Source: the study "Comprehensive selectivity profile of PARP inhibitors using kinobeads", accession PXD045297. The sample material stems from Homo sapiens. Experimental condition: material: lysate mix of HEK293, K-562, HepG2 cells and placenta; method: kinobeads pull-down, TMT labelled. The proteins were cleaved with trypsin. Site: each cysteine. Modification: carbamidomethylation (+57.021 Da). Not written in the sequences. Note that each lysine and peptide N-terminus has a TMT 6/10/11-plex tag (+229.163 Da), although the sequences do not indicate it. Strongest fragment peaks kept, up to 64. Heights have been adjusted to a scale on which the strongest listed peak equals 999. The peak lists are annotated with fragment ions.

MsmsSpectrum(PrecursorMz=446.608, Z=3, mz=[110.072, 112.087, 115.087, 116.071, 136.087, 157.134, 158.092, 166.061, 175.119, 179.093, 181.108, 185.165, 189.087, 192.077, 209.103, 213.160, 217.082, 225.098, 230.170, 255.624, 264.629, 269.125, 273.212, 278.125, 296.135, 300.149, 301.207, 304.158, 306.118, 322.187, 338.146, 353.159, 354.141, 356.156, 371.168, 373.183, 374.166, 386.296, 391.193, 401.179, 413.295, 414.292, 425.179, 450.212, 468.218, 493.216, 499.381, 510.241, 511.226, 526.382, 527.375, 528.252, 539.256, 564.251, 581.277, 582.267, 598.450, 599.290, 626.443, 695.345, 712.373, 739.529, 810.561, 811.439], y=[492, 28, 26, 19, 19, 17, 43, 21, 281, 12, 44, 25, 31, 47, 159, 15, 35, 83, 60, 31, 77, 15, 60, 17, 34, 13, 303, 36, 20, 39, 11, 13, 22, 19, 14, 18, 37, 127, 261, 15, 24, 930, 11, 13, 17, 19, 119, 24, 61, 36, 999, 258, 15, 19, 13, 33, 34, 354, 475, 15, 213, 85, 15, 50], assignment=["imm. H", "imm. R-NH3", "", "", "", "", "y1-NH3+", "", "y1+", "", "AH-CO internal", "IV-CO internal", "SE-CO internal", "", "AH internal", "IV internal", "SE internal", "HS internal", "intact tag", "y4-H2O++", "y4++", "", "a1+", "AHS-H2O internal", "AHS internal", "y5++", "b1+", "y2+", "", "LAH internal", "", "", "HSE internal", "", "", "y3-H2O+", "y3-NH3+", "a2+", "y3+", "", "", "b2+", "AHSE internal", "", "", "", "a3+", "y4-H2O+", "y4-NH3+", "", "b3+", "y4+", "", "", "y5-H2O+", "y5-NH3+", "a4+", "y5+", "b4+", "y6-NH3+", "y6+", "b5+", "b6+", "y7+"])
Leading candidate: ALIVLAHSER (0.99)
Elemental formula: C57[13C]4H105N16[15N]O16
Share of listed intensity explained: 94%
Backbone bonds with an ion: 9 of 9
Source protein: NAD(P)H dehydrogenase [quinone] 1 (NQO1, P15559)
Protein positions: 6-15
Observed mass: 1336.802 Da
Order not fixed by the main ion series: none